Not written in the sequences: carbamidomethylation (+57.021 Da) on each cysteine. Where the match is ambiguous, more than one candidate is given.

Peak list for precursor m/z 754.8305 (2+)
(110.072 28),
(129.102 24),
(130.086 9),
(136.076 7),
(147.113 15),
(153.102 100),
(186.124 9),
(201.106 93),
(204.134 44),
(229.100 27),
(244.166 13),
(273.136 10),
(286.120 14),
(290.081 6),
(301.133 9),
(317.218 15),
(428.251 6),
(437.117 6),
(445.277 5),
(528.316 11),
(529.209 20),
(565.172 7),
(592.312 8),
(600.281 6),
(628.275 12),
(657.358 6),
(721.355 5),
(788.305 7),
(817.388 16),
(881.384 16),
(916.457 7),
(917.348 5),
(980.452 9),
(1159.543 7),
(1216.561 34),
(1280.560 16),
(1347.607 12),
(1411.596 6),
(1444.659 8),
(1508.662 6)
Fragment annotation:
  147.113 y1
  204.134 y2
  317.218 y3
  445.277 y4
  592.312 y5
  721.355 y6
  881.384 y7
  980.452 y8
  1280.560 y12
  1411.596 y13
  229.100 b2
  286.120 b3
  529.209 b6
  628.275 b7
  788.305 b8
  917.348 b9
  129.102 y1-H2O
  130.086 y1-NH3
  186.124 y2-H2O
  428.251 y4-NH3
  528.316 y5-CH4SO
  657.358 y6-CH4SO
  817.388 y7-CH4SO
  916.457 y8-CH4SO
  1159.543 y11-CH4SO
  1216.561 y12-CH4SO
  1347.607 y13-CH4SO
  201.106 a2
  600.281 a7
  1508.662 parent
  290.081 internal CE
  437.117 internal CEM(ox)
  565.172 internal CEM(ox)Q
Best hit: PMGGGEVCEM(ox)QIGK
Certainty: very high, 99%
Chemical formula: C60H101N17O22S3
Calculated monoisotopic mass: 1507.6469 Da
Error: -0.3 ppm
Intensity explained: 74%
Backbone bonds with an ion: 11 of 13
Residues the ladder does not order: G4-E6

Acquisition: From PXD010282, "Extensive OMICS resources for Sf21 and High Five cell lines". The study covers Spodoptera frugiperda and Trichoplusia ni. The sample: strain: Sf21; material: cells; extract: tryptic peptides, high pH reversed-phase prefractionated; method: MaxQuant Andromeda peak list, HCD FTMS. Digestion: trypsin. Multiply charged fragments may be listed at their singly charged m/z, since the data were charge-deconvoluted.